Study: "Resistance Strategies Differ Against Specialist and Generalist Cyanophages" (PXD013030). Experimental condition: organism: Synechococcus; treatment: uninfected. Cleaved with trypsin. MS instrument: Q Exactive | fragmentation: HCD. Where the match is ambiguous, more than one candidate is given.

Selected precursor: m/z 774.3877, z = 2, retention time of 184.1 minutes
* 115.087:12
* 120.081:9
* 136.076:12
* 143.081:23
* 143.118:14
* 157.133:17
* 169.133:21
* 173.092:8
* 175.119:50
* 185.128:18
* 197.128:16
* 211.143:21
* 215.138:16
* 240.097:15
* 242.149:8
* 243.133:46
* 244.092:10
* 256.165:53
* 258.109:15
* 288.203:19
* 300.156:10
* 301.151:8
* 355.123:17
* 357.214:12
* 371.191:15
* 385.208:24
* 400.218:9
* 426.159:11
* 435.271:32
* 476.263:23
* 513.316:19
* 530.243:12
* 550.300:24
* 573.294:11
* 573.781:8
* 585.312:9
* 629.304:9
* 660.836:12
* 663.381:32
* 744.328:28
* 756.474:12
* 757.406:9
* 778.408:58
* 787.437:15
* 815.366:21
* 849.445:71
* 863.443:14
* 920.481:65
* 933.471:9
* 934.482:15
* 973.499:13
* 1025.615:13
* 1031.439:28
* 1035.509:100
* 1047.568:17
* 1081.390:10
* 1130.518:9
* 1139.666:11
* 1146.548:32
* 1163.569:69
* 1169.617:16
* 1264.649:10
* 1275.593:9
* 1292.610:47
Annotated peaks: 175.119 y1 +R | 288.203 y2 +L | 435.271 y3 +F | 550.300 y4 +D | 663.381 y5 +L | 778.408 y6 +D | 849.445 y7 +A | 920.481 y8 +A | 1035.509 y9 +D | 1163.569 y10 +Q | 1292.610 y11 +E | 143.081 b2 +AA | 256.165 b3 +L | 385.208 b4 +E | 1146.548 y10-NH3 | 1275.593 y11-NH3 | 115.087 a2 | 357.214 a4 | 157.133 internal-AL-CO | 185.128 internal-AL | 215.138 internal-LE-CO | 240.097 internal-EQ-H2O | 243.133 internal-LE | 244.092 internal-QD | 258.109 internal-EQ | 300.156 internal-ADL | 371.191 internal-LEQ | 120.081 F immonium
Top candidate: AALEQDAADLDFLR [0.99]
Chemical formula: C67H106N18O24
Explained intensity: 64%
Measured neutral mass: 1546.761 Da
Probably mixed in: METTQGDC(cam)SALVSEAGSYFDR [z=3] - 744.328 y6 | 815.366 y7 | 1031.439 y9 | 1081.390 b10